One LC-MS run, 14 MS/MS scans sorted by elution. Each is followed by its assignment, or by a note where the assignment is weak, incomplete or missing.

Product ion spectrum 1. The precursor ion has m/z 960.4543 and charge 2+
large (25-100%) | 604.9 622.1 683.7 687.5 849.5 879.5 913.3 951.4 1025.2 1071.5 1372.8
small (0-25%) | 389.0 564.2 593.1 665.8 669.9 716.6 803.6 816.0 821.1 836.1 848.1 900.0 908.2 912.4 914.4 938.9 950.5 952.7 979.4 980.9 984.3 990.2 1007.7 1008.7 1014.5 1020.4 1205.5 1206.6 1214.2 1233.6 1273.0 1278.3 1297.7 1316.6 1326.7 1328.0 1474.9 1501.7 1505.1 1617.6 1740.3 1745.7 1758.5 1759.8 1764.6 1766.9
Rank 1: (+304.21)-NEGS(+27.99)ESAPEGQAQQR
ID confidence: likely, 80%
Could also be: (+304.21)-NEGSES(+27.99)APEGQAQQR, unlikely, 5%; another sequence or form, unlikely, 15%
Too few site-determining ions to place the modification firmly.
Peak annotations for the leading candidate: y6 = 687.5 | y8 +PE = 913.3 | y9 +A = 984.3 | y10 +S = 1071.5 | y13 +GS(+27.99)E = 1372.8 | y14 +E = 1501.7 | b5 = 849.5 | b7 +SA = 1007.7 | b9 +PE = 1233.6 | b13 = 1617.6 | b14 +Q = 1745.7 | b7-NH3 = 990.2 | a7 = 979.4 | a9 = 1205.5 | precursor-H2O²⁺ = 951.4 | y8 isotope = 914.4

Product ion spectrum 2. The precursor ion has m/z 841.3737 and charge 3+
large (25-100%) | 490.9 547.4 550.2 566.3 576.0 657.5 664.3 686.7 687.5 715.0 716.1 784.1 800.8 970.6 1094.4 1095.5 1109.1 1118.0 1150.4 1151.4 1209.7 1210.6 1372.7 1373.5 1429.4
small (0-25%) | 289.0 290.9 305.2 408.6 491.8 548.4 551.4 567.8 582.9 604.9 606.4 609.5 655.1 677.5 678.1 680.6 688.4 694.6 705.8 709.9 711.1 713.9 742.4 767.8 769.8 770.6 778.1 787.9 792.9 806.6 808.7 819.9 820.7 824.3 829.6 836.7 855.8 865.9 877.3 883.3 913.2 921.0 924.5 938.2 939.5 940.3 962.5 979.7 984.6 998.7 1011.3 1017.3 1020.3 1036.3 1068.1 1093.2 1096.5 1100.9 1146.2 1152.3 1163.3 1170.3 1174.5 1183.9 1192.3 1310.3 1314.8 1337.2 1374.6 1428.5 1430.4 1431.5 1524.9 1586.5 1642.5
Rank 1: (+304.21)-NMGGPYGGGNYGPGGS(+27.99)GGSGGYGGR
ID confidence: possible, 55%
Could also be: (+304.21)-NMGGPYGGGNYGPGGSGGS(+27.99)GGYGGR, unlikely, 30%; another sequence or form, unlikely, 15%
Too few site-determining ions to place the modification firmly.
Peak annotations for the leading candidate: y3 +GGR = 289.0 | y6 +GGY = 566.3 | y11 = 939.5 | y13²⁺ +PG = 547.4 | y14 +G = 1150.4 | y14²⁺ = 576.0 | y15²⁺ +Y = 657.5 | b2 +(+304.21)-NM = 550.2 | b4 +GG = 664.3 | b6 +PY = 924.5 | b10 = 1209.7 | b11 +Y = 1372.7 | b23²⁺ = 1146.2 | b24²⁺ +G = 1174.5 | b2 isotope = 551.4 | y14 isotope = 1151.4 | b11 isotope = 1373.5

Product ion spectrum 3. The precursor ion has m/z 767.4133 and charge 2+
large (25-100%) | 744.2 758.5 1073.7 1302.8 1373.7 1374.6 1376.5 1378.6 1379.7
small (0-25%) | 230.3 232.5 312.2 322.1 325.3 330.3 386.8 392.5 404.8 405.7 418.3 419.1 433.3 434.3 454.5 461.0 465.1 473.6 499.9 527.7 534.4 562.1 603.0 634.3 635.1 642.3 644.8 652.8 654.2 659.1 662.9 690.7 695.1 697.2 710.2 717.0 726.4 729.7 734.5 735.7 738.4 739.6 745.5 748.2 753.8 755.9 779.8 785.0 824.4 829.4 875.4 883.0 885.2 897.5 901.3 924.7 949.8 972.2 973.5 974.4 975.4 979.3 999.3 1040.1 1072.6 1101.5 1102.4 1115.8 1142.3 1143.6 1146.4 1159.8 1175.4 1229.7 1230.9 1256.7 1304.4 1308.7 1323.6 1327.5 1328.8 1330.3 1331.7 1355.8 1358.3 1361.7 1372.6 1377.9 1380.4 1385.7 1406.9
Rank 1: (+304.21)-QEAT(+27.99)LVVGGDGR
ID confidence: probable, 85%
Could also be: another sequence or form, unlikely, 15%
Peak annotations: y5 = 461.0 | y7 +VV = 659.1 | y9 +T(+27.99)L = 901.3 | y10 +A = 972.2 | y11 +E = 1101.5 | b1 +(+304.21)-Q = 433.3 | b2 +E = 562.1 | b5 +AT(+27.99)L = 875.4 | b6 +V = 974.4 | b7 +V = 1073.7 | b10 +GGD = 1302.8 | y7-NH3 = 642.3 | b4-H2O = 744.2 | precursor-H2O²⁺ = 758.5 | b6 isotope = 975.4 | y11 isotope = 1102.4

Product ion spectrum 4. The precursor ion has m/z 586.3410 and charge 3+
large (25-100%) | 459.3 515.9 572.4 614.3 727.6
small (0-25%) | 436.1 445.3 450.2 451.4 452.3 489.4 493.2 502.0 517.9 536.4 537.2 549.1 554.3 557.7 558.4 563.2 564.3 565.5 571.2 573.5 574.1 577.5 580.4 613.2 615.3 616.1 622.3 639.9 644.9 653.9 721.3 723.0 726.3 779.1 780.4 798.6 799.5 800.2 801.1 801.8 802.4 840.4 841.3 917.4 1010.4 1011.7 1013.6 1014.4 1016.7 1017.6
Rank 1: (+304.21)-STT(+27.99)TGHLIYK(+304.21)
ID confidence: possible, 45%
Could also be: (+304.21)-S(+27.99)TTTGHLIYK(+304.21), unlikely, 15%; (+304.21)-ST(+27.99)TTGHLIYK(+304.21), unlikely, 15%; (+304.21)-STTT(+27.99)GHLIYK(+304.21), unlikely, 10%
Too few site-determining ions to place the modification firmly.
Peak annotations for the leading candidate: y1 +K(+304.21) = 451.4 | y2 +Y = 614.3 | y3 +I = 727.6 | y4 +L = 840.4 | y5²⁺ +H = 489.4 | b5 = 780.4 | b6 +H = 917.4 | b6²⁺ = 459.3 | b7²⁺ +L = 515.9 | b8²⁺ +I = 572.4 | b9²⁺ +Y = 653.9 | y1 isotope = 452.3 | y2 isotope = 615.3 | y4 isotope = 841.3

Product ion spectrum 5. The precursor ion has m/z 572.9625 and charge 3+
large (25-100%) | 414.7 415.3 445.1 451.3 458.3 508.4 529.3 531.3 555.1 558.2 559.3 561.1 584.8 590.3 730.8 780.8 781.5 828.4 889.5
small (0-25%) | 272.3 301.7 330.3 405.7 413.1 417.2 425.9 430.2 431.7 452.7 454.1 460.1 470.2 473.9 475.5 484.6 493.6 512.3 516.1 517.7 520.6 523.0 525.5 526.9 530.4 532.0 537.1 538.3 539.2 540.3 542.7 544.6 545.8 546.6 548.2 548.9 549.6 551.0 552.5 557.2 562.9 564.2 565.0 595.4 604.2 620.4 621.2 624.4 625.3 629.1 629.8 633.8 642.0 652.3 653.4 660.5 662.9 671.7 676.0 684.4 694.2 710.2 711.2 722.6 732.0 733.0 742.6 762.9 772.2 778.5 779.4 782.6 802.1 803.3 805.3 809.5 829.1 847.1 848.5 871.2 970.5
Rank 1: (+304.21)-AVDPDSPAEAS(+27.99)GLR
ID confidence: probable, 85%
Could also be: another sequence or form, unlikely, 15%
Peak annotations: y5 = 531.3 | y8 +PAE = 828.4 | y8²⁺ = 414.7 | y9²⁺ +S = 458.3 | b3 +(+304.21)-AVD = 590.3 | b6 +PDS = 889.5 | b8²⁺ +PA = 529.3 | b9-H2O²⁺ = 584.8

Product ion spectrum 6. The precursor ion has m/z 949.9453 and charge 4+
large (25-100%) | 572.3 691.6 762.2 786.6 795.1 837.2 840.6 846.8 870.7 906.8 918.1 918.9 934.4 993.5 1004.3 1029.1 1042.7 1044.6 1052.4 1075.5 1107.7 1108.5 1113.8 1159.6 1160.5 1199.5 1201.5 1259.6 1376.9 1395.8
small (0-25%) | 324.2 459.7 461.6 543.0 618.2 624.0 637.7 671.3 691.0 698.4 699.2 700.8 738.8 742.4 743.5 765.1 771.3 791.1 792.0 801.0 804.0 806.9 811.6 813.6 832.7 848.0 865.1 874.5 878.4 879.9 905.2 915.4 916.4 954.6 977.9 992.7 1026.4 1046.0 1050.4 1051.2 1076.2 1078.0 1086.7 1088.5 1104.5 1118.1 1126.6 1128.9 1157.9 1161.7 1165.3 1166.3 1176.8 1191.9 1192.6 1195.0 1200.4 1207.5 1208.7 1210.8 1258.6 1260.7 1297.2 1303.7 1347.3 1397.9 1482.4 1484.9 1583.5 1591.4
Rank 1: (+304.21)-REDK(+304.21)EDEDDEDDDVSHVDEEDVLGVQR via the M+1 peak
ID confidence: confident, 99%
Peak annotations: y5 = 572.3 | y6 +V = 671.3 | y7 +D = 786.6 | y8 +E = 915.4 | y9 +E = 1044.6 | y10 +D = 1159.6 | y11 +V = 1258.6 | y12 +H = 1395.8 | y16²⁺ = 906.8 | b6²⁺ = 691.6 | b8²⁺ +ED = 813.6 | b14²⁺ = 1157.9 | b15²⁺ +S = 1201.5 | b16³⁺ +H = 846.8 | b18²⁺ +VD = 1376.9 | b21³⁺ +EED = 1042.7

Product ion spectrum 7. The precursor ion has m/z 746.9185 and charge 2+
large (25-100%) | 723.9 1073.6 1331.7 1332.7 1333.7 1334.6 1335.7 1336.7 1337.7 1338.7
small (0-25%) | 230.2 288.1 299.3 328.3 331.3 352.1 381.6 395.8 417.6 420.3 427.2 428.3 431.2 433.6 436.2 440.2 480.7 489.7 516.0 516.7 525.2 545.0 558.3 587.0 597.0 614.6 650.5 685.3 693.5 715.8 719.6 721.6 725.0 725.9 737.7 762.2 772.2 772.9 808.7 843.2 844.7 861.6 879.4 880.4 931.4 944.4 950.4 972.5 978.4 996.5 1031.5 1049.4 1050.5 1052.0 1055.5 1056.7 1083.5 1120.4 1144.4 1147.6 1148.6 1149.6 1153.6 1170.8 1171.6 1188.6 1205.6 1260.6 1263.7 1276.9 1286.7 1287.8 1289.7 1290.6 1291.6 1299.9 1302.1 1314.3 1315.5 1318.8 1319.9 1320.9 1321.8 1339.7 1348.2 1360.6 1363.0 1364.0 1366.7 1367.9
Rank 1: (+304.21)-DTT(+27.99)ASAVAVGLR
ID confidence: possible, 55%
Could also be: (+304.21)-DT(+27.99)TASAVAVGLR, unlikely, 30%; another sequence or form, unlikely, 15%
Too few site-determining ions to place the modification firmly.
Peak annotations for the leading candidate: y2 +LR = 288.1 | y7 = 685.3 | y10 +T(+27.99)AS = 972.5 | y11 +T = 1073.6 | b1 +(+304.21)-D = 420.3 | b6 = 879.4 | b7 +V = 978.4 | b8 +A = 1049.4 | b9 +V = 1148.6 | b10 +G = 1205.6 | b11 +L = 1318.8 | y3-NH3 = 328.3 | y11-H2O = 1055.5 | b8-H2O = 1031.5 | b6 isotope = 880.4 | b9 isotope = 1149.6 | b11 isotope = 1319.9

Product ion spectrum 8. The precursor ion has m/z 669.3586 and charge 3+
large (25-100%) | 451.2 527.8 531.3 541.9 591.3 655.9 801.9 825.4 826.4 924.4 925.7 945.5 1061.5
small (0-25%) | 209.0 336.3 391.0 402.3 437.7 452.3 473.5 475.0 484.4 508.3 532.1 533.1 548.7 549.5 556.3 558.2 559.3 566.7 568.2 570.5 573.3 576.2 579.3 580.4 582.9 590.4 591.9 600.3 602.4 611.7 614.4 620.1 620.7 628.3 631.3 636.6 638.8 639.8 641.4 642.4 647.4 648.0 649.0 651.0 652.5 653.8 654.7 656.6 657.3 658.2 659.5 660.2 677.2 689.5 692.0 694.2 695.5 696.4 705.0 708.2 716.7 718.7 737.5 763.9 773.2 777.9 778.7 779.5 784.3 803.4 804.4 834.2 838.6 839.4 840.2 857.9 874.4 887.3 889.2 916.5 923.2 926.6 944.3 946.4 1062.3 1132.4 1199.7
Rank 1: (+304.21)-GITINAAHVEYS(+27.99)TAAR
ID confidence: possible, 45%
Could also be: (+304.21)-GITINAAHVEYST(+27.99)AAR, possible, 40%; another sequence or form, unlikely, 15%
Too few site-determining ions to place the modification firmly.
Peak annotations for the leading candidate: y6 = 696.4 | y7 +E = 825.4 | y8 +V = 924.4 | y9 +H = 1061.5 | y9²⁺ = 531.3 | y10 +A = 1132.4 | y10²⁺ = 566.7 | y11²⁺ +A = 602.4 | y12²⁺ +N = 659.5 | b4 = 689.5 | b5 +N = 803.4 | b7 +AA = 945.5 | b8²⁺ +H = 541.9 | b9²⁺ +V = 591.3 | b10²⁺ +E = 655.9 | b11²⁺ +Y = 737.5 | b15²⁺ = 916.5 | y7 isotope = 826.4 | b7 isotope = 946.4

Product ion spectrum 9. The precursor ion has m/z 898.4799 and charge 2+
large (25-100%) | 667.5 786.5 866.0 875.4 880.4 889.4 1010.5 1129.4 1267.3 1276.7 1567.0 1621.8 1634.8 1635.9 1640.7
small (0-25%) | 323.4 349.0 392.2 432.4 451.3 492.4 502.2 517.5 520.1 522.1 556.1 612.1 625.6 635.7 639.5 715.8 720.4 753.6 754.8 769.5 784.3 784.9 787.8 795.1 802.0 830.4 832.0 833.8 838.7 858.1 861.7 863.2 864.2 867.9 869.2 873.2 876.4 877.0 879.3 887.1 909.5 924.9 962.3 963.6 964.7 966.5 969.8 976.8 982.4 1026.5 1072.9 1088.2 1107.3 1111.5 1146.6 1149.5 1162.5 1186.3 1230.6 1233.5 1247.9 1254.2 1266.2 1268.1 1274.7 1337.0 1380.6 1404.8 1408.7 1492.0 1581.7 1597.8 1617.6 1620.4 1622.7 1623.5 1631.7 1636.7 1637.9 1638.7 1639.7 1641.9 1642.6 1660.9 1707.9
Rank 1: (+304.21)-SQFT(+27.99)ITPGSEQIR
ID confidence: probable, 85%
Could also be: another sequence or form, unlikely, 15%
Peak annotations: y7 = 786.5 | y10 +T(+27.99)IT = 1129.4 | y11 +F = 1276.7 | y12 +Q = 1404.8 | b1 +(+304.21)-S = 392.2 | b2 +Q = 520.1 | b3 +F = 667.5 | b5 +T(+27.99)I = 909.5 | b6 +T = 1010.5 | b10 = 1380.6 | b12 +QI = 1621.8 | y10-H2O = 1111.5 | b2-H2O = 502.2 | b8-H2O = 1146.6 | b9-H2O = 1233.5 | a2 = 492.4 | precursor-H2O²⁺ = 889.4 | b12 isotope = 1622.7

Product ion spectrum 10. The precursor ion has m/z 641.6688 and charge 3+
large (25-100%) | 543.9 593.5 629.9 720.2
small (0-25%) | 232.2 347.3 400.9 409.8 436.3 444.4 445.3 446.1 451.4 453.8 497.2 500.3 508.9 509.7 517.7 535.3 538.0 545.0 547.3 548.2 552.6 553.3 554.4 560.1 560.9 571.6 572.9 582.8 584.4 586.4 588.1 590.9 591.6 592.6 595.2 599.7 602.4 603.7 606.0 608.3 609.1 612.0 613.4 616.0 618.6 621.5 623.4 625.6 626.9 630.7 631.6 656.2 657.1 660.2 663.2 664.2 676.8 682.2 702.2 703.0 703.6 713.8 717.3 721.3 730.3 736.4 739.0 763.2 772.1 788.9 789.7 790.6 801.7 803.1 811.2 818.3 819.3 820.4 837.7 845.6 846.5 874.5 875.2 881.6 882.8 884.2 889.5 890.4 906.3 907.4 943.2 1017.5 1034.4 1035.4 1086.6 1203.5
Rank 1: (+304.21)-EILGTAQSVGCNVDGR
ID confidence: confident, 99%
Peak annotations: y2 +GR = 232.2 | y6 = 663.2 | y7 +G = 720.2 | y8 +V = 819.3 | y9 +S = 906.3 | y9²⁺ = 453.8 | y10 +Q = 1034.4 | y10²⁺ = 517.7 | b2 +(+304.21)-EI = 547.3 | b4 +LG = 717.3 | b6 +TA = 889.5 | b8²⁺ +QS = 552.6 | b9²⁺ +V = 602.4 | b13²⁺ = 788.9 | y7-H2O = 702.2 | b8-H2O = 1086.6 | b8-H2O²⁺ = 543.9 | b9-H2O²⁺ = 593.5 | y7 isotope = 721.3 | y8 isotope = 820.4 | b6 isotope = 890.4 | y9 isotope = 907.4 | y10 isotope = 1035.4

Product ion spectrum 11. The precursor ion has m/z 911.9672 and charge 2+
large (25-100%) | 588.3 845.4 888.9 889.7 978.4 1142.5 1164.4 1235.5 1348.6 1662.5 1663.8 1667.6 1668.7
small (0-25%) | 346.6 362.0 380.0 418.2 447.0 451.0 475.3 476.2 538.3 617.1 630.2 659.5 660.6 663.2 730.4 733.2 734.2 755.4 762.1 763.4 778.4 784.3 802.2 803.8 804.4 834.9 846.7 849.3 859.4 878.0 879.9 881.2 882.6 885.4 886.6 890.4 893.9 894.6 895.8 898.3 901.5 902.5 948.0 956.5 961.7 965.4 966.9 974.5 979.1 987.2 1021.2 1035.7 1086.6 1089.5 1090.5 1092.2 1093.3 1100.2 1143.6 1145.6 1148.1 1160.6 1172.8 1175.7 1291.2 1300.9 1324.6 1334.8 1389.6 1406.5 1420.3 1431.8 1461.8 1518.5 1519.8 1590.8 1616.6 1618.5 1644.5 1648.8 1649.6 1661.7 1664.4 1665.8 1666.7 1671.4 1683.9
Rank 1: (+304.21)-GILAADESVGT(+27.99)MGNR
ID confidence: likely, 70%
Could also be: another sequence or form, unlikely, 30%
Peak annotations: y6 = 663.2 | y8 +SV = 849.3 | y9 +E = 978.4 | y10 +D = 1093.3 | y11 +A = 1164.4 | y12 +A = 1235.5 | y13 +L = 1348.6 | b2 +(+304.21)-GI = 475.3 | b3 +L = 588.3 | b4 +A = 659.5 | b5 +A = 730.4 | b6 +D = 845.4 | b7 +E = 974.5 | b9 +SV = 1160.6 | b14 = 1648.8 | b7-H2O = 956.5 | b9-H2O = 1142.5 | b2 isotope = 476.2 | b9-H2O isotope = 1143.6 | b14 isotope = 1649.6

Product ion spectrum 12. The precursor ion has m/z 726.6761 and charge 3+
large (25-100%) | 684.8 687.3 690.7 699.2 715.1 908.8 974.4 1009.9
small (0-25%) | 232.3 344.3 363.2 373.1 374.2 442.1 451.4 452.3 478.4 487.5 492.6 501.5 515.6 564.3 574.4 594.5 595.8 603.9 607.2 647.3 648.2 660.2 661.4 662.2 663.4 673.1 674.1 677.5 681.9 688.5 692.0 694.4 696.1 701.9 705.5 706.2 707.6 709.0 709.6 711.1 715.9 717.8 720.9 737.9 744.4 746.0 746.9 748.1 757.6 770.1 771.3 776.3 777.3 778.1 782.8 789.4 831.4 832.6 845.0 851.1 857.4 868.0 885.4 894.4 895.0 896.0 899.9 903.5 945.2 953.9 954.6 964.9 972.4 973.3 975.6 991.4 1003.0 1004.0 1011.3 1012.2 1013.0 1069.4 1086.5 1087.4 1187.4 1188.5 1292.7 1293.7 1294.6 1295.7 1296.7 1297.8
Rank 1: (+304.21)-VGLIGSC(+57.02)TNSS(+27.99)YEDMGR
ID confidence: likely, 70%
Could also be: (+304.21)-VGLIGSC(+57.02)TNS(+27.99)SYEDMGR, unlikely, 20%
Too few site-determining ions to place the modification firmly.
Peak annotations for the leading candidate: y2 +GR = 232.3 | y3 +M = 363.2 | y4 +D = 478.4 | y5 +E = 607.2 | y7 +S(+27.99)Y = 885.4 | y8 +S = 972.4 | y9 +N = 1086.5 | y10 +T = 1187.4 | y10²⁺ = 594.5 | y12²⁺ +SC(+57.02) = 717.8 | b3 +(+304.21)-VGL = 574.4 | b4 +I = 687.3 | b5 +G = 744.4 | b7 +SC(+57.02) = 991.4 | b9²⁺ +TN = 603.9 | b10²⁺ +S = 647.3 | b14²⁺ = 908.8 | b15²⁺ +M = 974.4 | b11-H2O²⁺ = 696.1 | precursor-H2O³⁺ = 720.9 | b4 isotope = 688.5 | y10 isotope = 1188.5

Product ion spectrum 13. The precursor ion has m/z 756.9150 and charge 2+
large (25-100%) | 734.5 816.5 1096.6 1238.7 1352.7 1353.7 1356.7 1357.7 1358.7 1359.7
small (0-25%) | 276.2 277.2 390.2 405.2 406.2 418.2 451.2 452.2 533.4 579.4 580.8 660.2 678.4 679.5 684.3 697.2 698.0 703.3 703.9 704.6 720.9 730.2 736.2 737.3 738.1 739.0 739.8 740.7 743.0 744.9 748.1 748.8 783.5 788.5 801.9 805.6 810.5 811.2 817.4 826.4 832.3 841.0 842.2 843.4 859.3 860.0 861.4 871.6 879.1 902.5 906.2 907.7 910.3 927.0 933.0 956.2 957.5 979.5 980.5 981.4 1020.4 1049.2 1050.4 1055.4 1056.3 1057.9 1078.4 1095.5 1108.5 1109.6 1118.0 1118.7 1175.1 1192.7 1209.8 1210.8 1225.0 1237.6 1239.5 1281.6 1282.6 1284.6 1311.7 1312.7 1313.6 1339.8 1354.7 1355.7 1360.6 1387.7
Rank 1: (+304.21)-IS(+27.99)GLIYEETR
ID confidence: possible, 40%
Could also be: another sequence or form, possible, 60%
Peak annotations: y2 +TR = 276.2 | y3 +E = 405.2 | y5 +YE = 697.2 | y6 +I = 810.5 | y8 +GL = 980.5 | y9 +S(+27.99) = 1095.5 | b1 +(+304.21)-I = 418.2 | b2 +S(+27.99) = 533.4 | b4 +GL = 703.3 | b5 +I = 816.5 | b6 +Y = 979.5 | b7 +E = 1108.5 | b8 +E = 1237.6 | a1 = 390.2 | b5 isotope = 817.4 | y8 isotope = 981.4

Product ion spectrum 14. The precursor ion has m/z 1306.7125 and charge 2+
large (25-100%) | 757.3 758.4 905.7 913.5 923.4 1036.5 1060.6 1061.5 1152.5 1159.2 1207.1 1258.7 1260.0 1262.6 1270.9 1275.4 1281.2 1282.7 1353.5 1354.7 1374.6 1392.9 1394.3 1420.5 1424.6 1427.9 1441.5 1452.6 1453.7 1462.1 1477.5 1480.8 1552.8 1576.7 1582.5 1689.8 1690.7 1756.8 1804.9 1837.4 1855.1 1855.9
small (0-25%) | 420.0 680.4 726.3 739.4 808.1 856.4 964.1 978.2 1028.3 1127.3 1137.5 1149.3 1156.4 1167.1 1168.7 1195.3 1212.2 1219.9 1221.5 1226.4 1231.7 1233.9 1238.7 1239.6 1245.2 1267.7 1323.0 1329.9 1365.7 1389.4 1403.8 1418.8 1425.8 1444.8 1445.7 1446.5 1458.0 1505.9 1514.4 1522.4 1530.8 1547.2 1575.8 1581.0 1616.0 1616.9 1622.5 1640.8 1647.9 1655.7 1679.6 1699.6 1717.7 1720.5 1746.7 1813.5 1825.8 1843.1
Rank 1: (+304.21)-DLFQDLMADVVFGVPSVIVSR via the M+1 peak
ID confidence: confident, 99%
Peak annotations: y7 = 757.3 | y8 +V = 856.4 | y9 +G = 913.5 | y10 +F = 1060.6 | y12 +VV = 1258.7 | y14 +AD = 1444.8 | y15 +M = 1575.8 | b1 +(+304.21)-D = 420.0 | b3 +LF = 680.4 | b5 +QD = 923.4 | b6 +L = 1036.5 | b8 +MA = 1238.7 | b9 +D = 1353.5 | b10 +V = 1452.6 | b14 = 1855.1 | y7-H2O = 739.4 | b8-NH3 = 1221.5 | y7 isotope = 758.4 | y14 isotope = 1445.7

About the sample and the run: Sample source (organism): Mus musculus. Sample conditions: material: liver; mixed channels: liver from 8 mouse strains (129S1/SvImJ, A/J, C57BL/6J, CAST/EiJ, NOD/ShiLtJ, NZO/HlLtJ, PWK/PhJ, WSB/EiJ). Enzyme used for proteolysis: trypsin. Fragment spectra were generated by CID and measured on Orbitrap Eclipse. The fragment scans are low resolution (about ±0.5 m/z).